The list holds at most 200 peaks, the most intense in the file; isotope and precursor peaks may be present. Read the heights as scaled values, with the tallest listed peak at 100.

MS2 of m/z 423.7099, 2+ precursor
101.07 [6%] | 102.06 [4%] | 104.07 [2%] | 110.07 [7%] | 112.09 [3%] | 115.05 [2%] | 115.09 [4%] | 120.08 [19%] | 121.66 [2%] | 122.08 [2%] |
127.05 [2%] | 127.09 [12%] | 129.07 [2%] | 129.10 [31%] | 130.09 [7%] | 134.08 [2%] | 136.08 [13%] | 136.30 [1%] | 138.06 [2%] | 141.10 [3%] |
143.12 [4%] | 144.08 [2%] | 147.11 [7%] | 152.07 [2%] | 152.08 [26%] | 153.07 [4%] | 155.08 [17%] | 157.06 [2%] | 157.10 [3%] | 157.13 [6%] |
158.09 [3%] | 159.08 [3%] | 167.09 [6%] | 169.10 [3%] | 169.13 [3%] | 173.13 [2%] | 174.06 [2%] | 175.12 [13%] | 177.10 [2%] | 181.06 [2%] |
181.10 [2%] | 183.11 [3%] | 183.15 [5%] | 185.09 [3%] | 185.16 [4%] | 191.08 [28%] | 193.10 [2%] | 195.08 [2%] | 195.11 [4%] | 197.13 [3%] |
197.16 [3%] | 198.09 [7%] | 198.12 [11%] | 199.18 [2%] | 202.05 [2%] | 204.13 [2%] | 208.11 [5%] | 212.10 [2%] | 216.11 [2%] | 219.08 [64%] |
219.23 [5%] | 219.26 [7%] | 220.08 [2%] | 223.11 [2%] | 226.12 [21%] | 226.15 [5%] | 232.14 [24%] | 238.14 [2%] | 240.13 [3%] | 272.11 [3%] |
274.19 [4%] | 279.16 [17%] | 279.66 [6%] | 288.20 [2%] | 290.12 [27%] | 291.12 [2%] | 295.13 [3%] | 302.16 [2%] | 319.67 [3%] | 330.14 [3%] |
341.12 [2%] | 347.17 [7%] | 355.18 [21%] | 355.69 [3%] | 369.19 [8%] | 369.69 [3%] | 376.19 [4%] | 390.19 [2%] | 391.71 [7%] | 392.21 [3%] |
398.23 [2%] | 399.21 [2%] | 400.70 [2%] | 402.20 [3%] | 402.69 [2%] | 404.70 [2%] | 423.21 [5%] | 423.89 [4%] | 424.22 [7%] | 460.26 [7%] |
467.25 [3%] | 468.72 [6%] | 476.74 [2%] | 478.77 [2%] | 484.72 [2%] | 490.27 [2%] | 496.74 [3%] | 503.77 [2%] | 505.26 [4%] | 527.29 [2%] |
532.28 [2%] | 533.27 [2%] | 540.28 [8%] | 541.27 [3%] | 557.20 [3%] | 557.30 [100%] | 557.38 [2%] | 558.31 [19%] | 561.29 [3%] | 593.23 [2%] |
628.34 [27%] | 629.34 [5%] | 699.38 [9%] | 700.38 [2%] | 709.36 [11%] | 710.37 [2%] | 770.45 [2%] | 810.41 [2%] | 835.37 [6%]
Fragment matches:
y1 +R: 175.12
y2 +D(+57.02): 347.17
y4 +PI: 557.30
y4^2+: 279.16
y5 +A: 628.34
y6 +A: 699.38
b2 +M(+15.99)A: 219.08
b3 +A: 290.12
y1-NH3: 158.09
y2-NH3: 330.14
y4-NH3: 540.28
b2-CH4SO: 155.08
b3-CH4SO: 226.12
b3-H2O: 272.11
a2: 191.08
p-CH4SO^2+: 391.71
AP-CO internal: 141.10
AP internal: 169.10
AAP internal: 240.13
imm(R-NH3): 112.09
b2 M+1: 220.08
y4^2+ M+1: 279.66
b3 M+1: 291.12
p-CH4SO^2+ M+1: 392.21
y4 M+1: 558.31
y5 M+1: 629.34
y6 M+1: 700.38
Sequence: M(+15.99)AAPID(+57.02)R (prob. 75%); other (prob. 25%)
Precursor neutral mass: 845.405 Da

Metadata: In terms of species, the sample is from Homo sapiens. Proteins were cut into peptides with trypsin. Fragmentation: HCD; instrument: Q Exactive HF.